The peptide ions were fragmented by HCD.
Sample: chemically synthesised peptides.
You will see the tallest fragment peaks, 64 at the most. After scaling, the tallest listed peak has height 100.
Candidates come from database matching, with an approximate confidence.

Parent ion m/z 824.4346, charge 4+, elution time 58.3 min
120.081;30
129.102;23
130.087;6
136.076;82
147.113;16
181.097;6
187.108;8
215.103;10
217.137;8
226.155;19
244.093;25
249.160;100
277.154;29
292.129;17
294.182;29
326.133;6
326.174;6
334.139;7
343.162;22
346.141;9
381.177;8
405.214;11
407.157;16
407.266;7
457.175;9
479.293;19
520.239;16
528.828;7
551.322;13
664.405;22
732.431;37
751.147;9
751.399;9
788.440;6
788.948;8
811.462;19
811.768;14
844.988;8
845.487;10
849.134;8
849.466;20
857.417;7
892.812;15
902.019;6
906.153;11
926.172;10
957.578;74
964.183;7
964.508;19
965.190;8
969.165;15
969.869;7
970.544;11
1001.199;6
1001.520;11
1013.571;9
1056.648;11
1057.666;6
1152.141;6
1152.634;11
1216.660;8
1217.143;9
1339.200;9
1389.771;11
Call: LYQDVMLENYSHLLSVGFEVPKPEVIFK - 0.99
Chemical formula: C155H236N34O43S
Theoretical neutral mass: 3293.7046 Da
Error: +1.4 ppm
Intensity explained: 79%
Precursor neutral mass: 3293.709 Da
Order not shown by the fragments: L1-Y2, N9-Y10, S11-L13, S15-V16, G17-E19, P21-K22, P23-V25
Explained peaks: imm. F 120.08, y_1-H2O 129.10, y_1-NH3 130.09, imm. Y 136.08, y_1 147.11, internal SV 187.11, internal DV 215.10, internal PK 226.16, internal QD 244.09, a_2 249.16, b_2 277.15, internal YQ 292.13, y_2 294.18, internal EVP 326.17, internal GFE 334.14, internal QDV 343.16, internal DVM 346.14, b_3 405.21, internal YQD 407.16, y_3 407.27, y_8^2 479.29, b_4 520.24, y_9^2 528.83, internal PKPEV 551.32, internal PKPEVI 664.41, y_6 732.43, y_14^2 788.44, y_14^2 M+1 788.95, y_15^2 844.99, y_15^2 M+1 845.49, y_22^3 849.13, y_22^3 M+1 849.47, y_23^3 892.81, y_8 957.58, y_25^3 964.18, b_26^3 1001.20, y_18^2 1013.57, y_9 1056.65, y_20^2 1152.14, y_20^2 M+1 1152.63, y_21^2 1216.66, y_12 1389.77